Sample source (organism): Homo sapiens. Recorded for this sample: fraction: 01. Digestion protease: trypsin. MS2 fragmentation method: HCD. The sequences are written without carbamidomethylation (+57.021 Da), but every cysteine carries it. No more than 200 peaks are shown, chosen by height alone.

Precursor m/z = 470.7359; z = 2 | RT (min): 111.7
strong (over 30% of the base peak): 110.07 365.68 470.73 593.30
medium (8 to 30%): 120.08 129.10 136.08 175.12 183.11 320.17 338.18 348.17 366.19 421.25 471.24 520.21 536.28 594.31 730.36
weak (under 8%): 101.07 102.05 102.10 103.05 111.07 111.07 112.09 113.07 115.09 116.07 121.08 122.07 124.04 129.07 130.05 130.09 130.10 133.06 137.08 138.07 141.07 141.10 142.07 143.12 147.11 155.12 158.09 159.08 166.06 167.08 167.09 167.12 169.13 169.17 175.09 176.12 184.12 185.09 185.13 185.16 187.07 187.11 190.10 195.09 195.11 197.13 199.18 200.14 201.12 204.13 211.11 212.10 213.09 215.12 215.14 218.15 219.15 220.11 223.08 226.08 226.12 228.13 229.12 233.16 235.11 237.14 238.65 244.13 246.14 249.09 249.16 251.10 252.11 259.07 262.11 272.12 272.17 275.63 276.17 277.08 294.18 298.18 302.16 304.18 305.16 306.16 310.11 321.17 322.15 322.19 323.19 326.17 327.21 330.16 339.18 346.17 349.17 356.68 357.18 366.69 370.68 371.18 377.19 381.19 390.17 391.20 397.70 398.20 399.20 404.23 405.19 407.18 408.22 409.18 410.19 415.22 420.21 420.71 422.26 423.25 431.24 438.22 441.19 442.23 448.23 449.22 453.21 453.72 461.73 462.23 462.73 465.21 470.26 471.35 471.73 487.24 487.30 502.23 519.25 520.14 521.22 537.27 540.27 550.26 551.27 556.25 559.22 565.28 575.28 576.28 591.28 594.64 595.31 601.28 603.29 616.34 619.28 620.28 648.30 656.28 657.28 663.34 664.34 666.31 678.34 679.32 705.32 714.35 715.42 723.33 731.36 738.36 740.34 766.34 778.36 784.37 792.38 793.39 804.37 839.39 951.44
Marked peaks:
- 175.12: y_1 +R
- 322.19: y_2 +F
- 421.25: y_3 +V
- 536.28: y_4 +D
- 593.30: y_5 +G
- 730.36: y_6 +H
- 365.68: y_6^2
- 415.22: y_7^2 +V
- 211.11: b_2 +(-17.03)-QV
- 348.17: b_3 +H
- 405.19: b_4 +G
- 520.21: b_5 +D
- 619.28: b_6 +V
- 766.34: b_7 +F
- 158.09: y_1-NH3
- 304.18: y_2-H2O
- 305.16: y_2-NH3
- 404.23: y_3-NH3
- 519.25: y_4-NH3
- 576.28: y_5-NH3
- 356.68: y_6-H2O^2
- 330.16: b_3-H2O
- 183.11: a_2
- 320.17: a_3
- 377.19: a_4
- 738.36: a_7
- 461.73: p-H2O^2
- 470.73: p^2
- 167.09: internal-HG-CO
- 195.09: internal-HG
- 237.14: internal-VH
- 272.12: internal-GDV
- 310.11: internal-HGD
- 409.18: internal-VHGD
- 101.07: Q immonium
- 110.07: H immonium
- 112.09: R-NH3 immonium
- 120.08: F immonium
- 111.07: H immonium M+1
- 121.08: F immonium M+1
- 176.12: y_1 M+1
- 184.12: a_2 M+1
- 306.16: y_2-NH3 M+1
- 321.17: a_3 M+1
- 323.19: y_2 M+1
- 349.17: b_3 M+1
- 357.18: y_6-H2O^2 M+1
- 366.19: y_6^2 M+1
- 366.69: y_6^2 M+2
- 422.26: y_3 M+1
- 462.23: p-H2O^2 M+1
- 471.24: p^2 M+1
- 471.73: p^2 M+2
- 521.22: b_5 M+1
- 594.31: y_5 M+1
- 595.31: y_5 M+2
- 620.28: b_6 M+1
- 731.36: y_6 M+1
Top candidate: (-17.03)-QVHGDVFR (confident)
Mods: cyclisation to pyroglutamate on the N-terminus
Molecular formula: C42H61N13O12
Intensity explained: 75%
Backbone bonds with an ion: 7 of 7
Source protein: Transmembrane 9 superfamily member 3 (TM9SF3, Q9HD45)
Neutral mass: 939.457 Da
Residues the ladder does not order: none